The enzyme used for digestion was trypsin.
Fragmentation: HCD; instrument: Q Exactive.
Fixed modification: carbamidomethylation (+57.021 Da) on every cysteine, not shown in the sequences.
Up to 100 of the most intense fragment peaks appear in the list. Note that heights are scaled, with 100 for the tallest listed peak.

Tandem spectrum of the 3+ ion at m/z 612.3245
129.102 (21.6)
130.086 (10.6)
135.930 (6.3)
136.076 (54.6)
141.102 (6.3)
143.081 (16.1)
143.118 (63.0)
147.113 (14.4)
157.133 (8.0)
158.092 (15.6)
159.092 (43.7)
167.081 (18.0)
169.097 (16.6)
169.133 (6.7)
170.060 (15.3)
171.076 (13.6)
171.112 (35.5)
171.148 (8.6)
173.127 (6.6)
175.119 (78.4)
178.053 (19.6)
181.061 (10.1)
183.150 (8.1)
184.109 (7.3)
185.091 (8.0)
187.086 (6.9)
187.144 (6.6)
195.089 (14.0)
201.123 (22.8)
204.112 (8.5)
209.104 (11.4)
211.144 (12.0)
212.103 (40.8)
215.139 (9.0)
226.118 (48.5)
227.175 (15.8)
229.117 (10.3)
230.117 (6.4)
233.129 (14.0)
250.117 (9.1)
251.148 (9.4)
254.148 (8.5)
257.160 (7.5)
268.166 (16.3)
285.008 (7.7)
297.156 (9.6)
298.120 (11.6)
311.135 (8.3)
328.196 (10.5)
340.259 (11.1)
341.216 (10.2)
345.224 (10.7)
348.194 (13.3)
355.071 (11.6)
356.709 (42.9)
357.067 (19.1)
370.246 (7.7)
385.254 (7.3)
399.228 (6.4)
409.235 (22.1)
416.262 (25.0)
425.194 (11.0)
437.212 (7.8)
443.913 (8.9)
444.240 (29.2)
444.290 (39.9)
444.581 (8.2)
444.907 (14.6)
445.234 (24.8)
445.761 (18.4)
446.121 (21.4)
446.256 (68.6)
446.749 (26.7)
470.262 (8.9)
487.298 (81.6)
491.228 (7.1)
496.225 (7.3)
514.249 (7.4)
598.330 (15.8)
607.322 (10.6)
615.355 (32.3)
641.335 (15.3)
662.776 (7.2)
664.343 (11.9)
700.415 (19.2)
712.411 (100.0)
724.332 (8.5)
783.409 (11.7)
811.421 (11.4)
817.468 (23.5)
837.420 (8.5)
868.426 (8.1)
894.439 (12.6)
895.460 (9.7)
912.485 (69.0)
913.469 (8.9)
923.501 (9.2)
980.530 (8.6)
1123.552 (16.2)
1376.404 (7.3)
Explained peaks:
m/z 175.12: y1+ +R
m/z 345.22: y3+ +GL
m/z 416.26: y4+ +A
m/z 487.30: y5+ +A
m/z 615.36: y6+ +Q
m/z 712.41: y7+ +P
m/z 356.71: y7++
m/z 923.50: y9+ +PN
m/z 171.11: b2+ +AV
m/z 399.23: b4+ +VE
m/z 470.26: b5+ +A
m/z 607.32: b6+ +H
m/z 664.34: b7+ +G
m/z 811.42: b8+ +F
m/z 1123.55: b11+ +TPN
m/z 158.09: y1-NH3+
m/z 328.20: y3-NH3+
m/z 598.33: y6-NH3+
m/z 348.19: y7-NH3++
m/z 894.44: b9-H2O+
m/z 143.12: a2+
m/z 297.16: int(PQA)
m/z 437.21: int(VEAH)
Peptide call: AVVEAHGFTPNPQAAGLR, 99%
Formula: C81H127N25O24; Calculated monoisotopic mass: 1833.9486 Da; Explained intensity: 34%; Bonds covered: 13 of 17; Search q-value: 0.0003; Neutral mass: 1833.952 Da